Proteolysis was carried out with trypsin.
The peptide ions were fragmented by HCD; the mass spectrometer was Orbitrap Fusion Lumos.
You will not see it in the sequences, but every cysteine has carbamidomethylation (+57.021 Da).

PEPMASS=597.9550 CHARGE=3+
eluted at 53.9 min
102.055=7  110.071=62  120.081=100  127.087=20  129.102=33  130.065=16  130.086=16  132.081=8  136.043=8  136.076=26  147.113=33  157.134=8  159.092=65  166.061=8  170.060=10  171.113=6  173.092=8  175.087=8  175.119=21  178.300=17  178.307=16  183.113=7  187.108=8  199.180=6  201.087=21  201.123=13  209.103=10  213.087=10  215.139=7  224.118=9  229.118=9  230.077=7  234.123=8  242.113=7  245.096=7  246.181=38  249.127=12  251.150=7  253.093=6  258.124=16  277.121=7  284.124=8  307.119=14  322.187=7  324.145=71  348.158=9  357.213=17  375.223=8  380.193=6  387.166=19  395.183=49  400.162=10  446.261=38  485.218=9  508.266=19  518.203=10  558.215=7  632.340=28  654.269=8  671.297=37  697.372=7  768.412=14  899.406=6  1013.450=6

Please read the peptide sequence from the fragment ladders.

Converting the precursor at m/z 597.9550 (3+) to neutral mass gives 1790.843 Da.

The y series goes from the C-terminus, and its starting value is water plus a proton (19.018):
y1 147.113: +128.095 = K
y2 246.181: +99.068 = V
y3 375.223: +129.042 = E
y4 446.261: +71.038 = A
y5 632.340: +186.079 = W
Subtract the last y ion from the whole peptide (MH+): 1159.51 = a gap of unknown composition

b ladder, read from the N-terminal end, beginning with a proton (1.007):
b2 324.145: +323.138 = possibly H + W
b3 395.183: +71.038 = A
b4 508.266: +113.083 = L/I
b5 671.297: +163.031 = M(+31.99)
b7 899.406: +228.109 = possibly D + L/I, or E + V, or M + P
b8 1013.450: +114.044 = N

Across the two ladders, b 1013.450 to the complement of y 632.340: 147.07 = F

That gives [323.138]ALM[+31.9898][228.109]NFWAEVK; these steps do not settle the rest. L stands for leucine or isoleucine, which have the same mass.

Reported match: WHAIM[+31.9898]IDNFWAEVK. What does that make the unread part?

WH accounts for the 323.138 gap (calc. 323.138).
ID accounts for the 228.109 gap (calc. 228.111).
Whole peptide: calculated 1790.845 Da, measured 1790.843.

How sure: 90%
Peak identities: {"immonium E": 102.055, "immonium H": 110.071, "immonium F": 120.081, "y(1)-H2O+": 129.102, "y(1)-NH3+": 130.086, "y(1)+": 147.113, "immonium W": 159.092, "int AE-CO": 173.092, "int AE": 201.087, "int ID-CO": 201.123, "int HA": 209.103, "int ID": 229.118, "int DN": 230.077, "y(2)+": 246.181, "int IM[+31.9898]-CO": 249.127, "int WA": 258.124, "int IM[+31.9898]": 277.121, "int HAI": 322.187, "b(2)+": 324.145, "int AIM[+31.9898]": 348.158, "y(3)-H2O+": 357.213, "y(3)+": 375.223, "int WAE": 387.166, "b(3)+": 395.183, "y(4)+": 446.261, "int HAIM[+31.9898]": 485.218, "b(4)+": 508.266, "y(5)+": 632.340, "b(5)+": 671.297, "b(7)+": 899.406, "b(8)+": 1013.450}